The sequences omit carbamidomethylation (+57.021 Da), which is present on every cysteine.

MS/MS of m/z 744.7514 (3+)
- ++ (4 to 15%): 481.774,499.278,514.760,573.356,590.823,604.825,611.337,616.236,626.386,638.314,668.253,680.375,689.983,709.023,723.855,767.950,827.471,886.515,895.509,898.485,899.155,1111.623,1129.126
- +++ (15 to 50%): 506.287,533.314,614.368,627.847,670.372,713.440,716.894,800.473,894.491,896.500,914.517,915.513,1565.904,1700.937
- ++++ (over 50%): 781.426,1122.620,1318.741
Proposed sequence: CKIIVVSNPVDILTFVTWK - 0.99
Formula: C105H170N24O27S
Monoisotopic mass: 2231.2388 Da
Error: -2.9 ppm
Matched intensity: 61%
Backbone bonds with an ion: 9 of 18
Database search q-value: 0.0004
Protein match: L-lactate dehydrogenase (Ldhal6b, Q8BVP2)
Residues: 181-199
Residues whose order the peaks leave open: C1-V5, D11-L13, V16-K19
What each peak is:
- 533.314: y4
- 680.375: y5
- 781.426: y6
- 1122.620: y9
- 611.337: y10++
- 1318.741: y11
- 716.894: y12++
- 614.368: b5
- 713.440: b6
- 800.473: b7
- 914.517: b8
- 506.287: b9++
- 1700.937: y15-NH3
- 896.500: b8-H2O
- 604.825: b11-NH3++
- 767.950: b14-H2O++
- 886.515: a8

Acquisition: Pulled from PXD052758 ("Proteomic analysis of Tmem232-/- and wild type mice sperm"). Sample: Mus musculus. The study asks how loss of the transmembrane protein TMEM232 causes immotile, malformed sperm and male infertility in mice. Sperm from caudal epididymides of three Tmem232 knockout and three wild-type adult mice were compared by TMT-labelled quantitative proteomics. Sample details: material: sperm from caudal epididymis; time: 8 weeks old; multiplexed genotypes: Tmem232 knockout and wild type. Proteins were cut into peptides with trypsin. Measurements were performed with timsTOF Pro as the instrument. Peaks come from MaxQuant's processed lists, in which most multiply charged fragments are given as 1+.